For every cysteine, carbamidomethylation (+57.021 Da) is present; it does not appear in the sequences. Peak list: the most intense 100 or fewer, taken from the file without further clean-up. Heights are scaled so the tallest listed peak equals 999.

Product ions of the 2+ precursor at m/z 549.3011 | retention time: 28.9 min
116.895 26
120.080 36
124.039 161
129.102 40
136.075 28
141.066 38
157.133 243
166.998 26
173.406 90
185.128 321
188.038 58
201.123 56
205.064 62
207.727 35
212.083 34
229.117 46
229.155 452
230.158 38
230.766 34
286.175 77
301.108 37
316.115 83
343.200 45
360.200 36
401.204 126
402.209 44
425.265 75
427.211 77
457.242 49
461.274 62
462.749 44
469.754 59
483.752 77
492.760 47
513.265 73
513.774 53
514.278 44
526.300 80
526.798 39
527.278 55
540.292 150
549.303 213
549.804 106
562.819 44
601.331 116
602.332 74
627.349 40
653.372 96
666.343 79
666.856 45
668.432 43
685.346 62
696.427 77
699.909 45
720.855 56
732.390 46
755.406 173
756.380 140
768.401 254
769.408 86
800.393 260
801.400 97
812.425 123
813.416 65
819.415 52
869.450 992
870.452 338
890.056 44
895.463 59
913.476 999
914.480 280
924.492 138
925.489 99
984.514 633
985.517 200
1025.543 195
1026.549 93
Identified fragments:
a2: 157.13
b2: 185.13
internal-LD-CO: 201.12
internal-LD: 229.12
y2: 229.16
y2 iso1: 230.16
y3: 286.18
y4: 343.20
y9(2+): 457.24
b10(2+): 483.75
y10(2+): 492.76
precursor-H2O(2+): 540.29
precursor(2+): 549.30
precursor(2+) iso1: 549.80
b7: 755.41
y8: 800.39
y8 iso1: 801.40
b8: 812.43
b9: 869.45
b9 iso1: 870.45
y9-H2O: 895.46
y9: 913.48
y9 iso1: 914.48
y10: 984.51
y10 iso1: 985.52
Candidate: IALDRGEGGPL (secure)
Precursor error: -0.0 ppm; Share of listed intensity explained: 63%; Bonds covered: 7 of 10; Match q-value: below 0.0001; Protein match: Inositol-3-phosphate synthase (ino1, A0A0D8FT57); Species: Ferrimicrobium acidiphilum; Precursor neutral mass: 1096.588 Da; Termini: one end was not made by the enzyme; Order not shown by the fragments: D4-E7

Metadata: The sample was sourced from Ferrimicrobium acidiphilum DSM 19497. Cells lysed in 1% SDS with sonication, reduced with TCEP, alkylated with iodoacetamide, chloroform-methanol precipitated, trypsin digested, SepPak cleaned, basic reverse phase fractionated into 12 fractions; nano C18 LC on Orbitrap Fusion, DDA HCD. Recorded for this sample: strain: DSM 19497; material: cells. Digestion of the proteins employed trypsin. Instrument: Orbitrap Fusion; fragmentation: HCD.